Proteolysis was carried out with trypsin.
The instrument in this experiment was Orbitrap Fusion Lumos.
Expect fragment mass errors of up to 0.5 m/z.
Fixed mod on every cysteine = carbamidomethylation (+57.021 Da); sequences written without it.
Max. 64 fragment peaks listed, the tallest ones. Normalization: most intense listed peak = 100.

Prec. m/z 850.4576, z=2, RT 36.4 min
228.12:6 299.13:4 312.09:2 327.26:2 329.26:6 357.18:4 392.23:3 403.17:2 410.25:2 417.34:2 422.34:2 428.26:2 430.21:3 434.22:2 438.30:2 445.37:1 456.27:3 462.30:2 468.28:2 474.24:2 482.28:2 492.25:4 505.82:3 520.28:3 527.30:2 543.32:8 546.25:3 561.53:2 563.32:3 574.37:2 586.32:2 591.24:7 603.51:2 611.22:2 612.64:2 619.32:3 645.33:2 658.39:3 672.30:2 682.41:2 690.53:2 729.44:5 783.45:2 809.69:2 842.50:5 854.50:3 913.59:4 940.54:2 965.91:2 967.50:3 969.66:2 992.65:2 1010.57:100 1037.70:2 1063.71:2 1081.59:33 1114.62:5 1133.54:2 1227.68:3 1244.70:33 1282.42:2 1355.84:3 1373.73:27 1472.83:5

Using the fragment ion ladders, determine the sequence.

The precursor at m/z 850.4576 with charge 2+ has a neutral mass of 1698.901 Da.

y series, C-terminal residue first, counted from water plus a proton (19.018):
y(n) 329.26: +310.24 = maybe F + Y, or M(+15.99) + Y; order not shown
y(n) 430.21: +100.95 = T
y(n) 543.32: +113.11 = L/I
y(n) 658.39: +115.07 = D
y(n) 729.44: +71.05 = A
y(n) 842.50: +113.06 = L/I
y(n) 913.59: +71.09 = A
y(n) 1010.57: +96.98 = P
y(n) 1081.59: +71.02 = A
y(n) 1244.70: +163.11 = Y
y(n) 1373.73: +129.03 = E
y(n) 1472.83: +99.10 = V
From the end of the y ladder to the whole peptide (MH+): 227.08 = maybe A + R, or K/Q + V, or L/I + N; order not shown

Starting from a proton (1.007), the b series reads from the N-terminus:
b(n) 228.12: +227.11 = maybe A + R, or K/Q + V, or L/I + N; order not shown
b(n) 327.26: +99.14 = V
b(n) 456.27: +129.01 = E
b(n) 619.32: +163.05 = Y

Result: [227.11 Da]VEYAPALADLT[310.24 Da], incomplete where a mass is shown. I and L are not distinguished.

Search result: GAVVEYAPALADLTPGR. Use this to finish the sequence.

The gap of 227.11 is GAV, calculated 227.127.
The gap of 310.24 is PGR, calculated 310.175.
Peptide mass: 1698.894 Da (calculated).

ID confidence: 0.99
Labelled peaks: 228.12 [b3]; 327.26 [b4]; 329.26 [y3]; 430.21 [y4]; 438.30 [b5-H2O]; 456.27 [b5]; 505.82 [y10++]; 543.32 [y5]; 591.24 [a6]; 619.32 [b6]; 658.39 [y6]; 729.44 [y7]; 842.50 [y8]; 913.59 [y9]; 1010.57 [y10]; 1081.59 [y11]; 1227.68 [y12-NH3]; 1244.70 [y12]; 1355.84 [y13-H2O]; 1373.73 [y13]; 1472.83 [y14]